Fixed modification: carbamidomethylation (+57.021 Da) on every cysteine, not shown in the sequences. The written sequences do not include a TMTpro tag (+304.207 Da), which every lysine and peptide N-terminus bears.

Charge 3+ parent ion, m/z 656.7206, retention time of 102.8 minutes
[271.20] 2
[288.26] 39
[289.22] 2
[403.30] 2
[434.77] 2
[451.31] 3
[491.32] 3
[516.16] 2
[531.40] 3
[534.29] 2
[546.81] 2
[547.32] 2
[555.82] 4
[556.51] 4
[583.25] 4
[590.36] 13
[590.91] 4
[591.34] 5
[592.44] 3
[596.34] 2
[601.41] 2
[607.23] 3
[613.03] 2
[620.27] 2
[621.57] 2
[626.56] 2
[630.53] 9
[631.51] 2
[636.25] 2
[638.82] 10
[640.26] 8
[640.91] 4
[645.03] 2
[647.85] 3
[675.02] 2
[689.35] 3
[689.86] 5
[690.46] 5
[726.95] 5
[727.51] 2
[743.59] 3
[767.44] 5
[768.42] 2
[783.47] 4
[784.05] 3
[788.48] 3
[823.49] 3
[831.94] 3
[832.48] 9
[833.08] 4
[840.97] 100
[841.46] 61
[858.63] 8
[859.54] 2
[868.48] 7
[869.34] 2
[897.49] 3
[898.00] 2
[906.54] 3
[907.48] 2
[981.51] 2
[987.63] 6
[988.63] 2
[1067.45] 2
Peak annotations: b12^2 at 840.97 | y2 at 288.26 | b3 at 630.53 | b5 at 858.63 | y7 at 868.48 | b6 at 987.63 | b10^2 at 726.95 | y6 at 767.44 | y9^2 at 555.82 | b11^2 at 783.47 | b4 at 743.59 | b2 at 531.40 | y8^2 at 491.32 | y3 at 403.30 | b3 M+1 at 631.51 | y7 M+1 at 869.34 | b5 M+1 at 859.54 | y7^2 at 434.77 | b6 M+1 at 988.63 | y6 M+1 at 768.42
Peptide call: LLVLDELTNHLDIR [near certain]
PTMs: only the fixed ones
Elemental formula: C82[13C]7H151N21[15N]2O26
Error: +1.2 ppm
Backbone bonds with an ion: 10 of 13
Source protein: ABC transporter domain-containing protein (KY5_0611c, A0A291Q1P4)
Residues: 160-173
Organism: Streptomyces formicae
Order not shown by the fragments: L1-L2, N9-H10, I13-R14

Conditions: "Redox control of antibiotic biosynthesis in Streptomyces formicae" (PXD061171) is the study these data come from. The sample is from Streptomyces formicae. Experimental condition: material: whole-cell biomass; medium: SFM agar; time: 5 days growth. Protease used: trypsin. Run on Orbitrap Eclipse, fragmented with CID. MS2 resolution: low (0.5 m/z tolerance).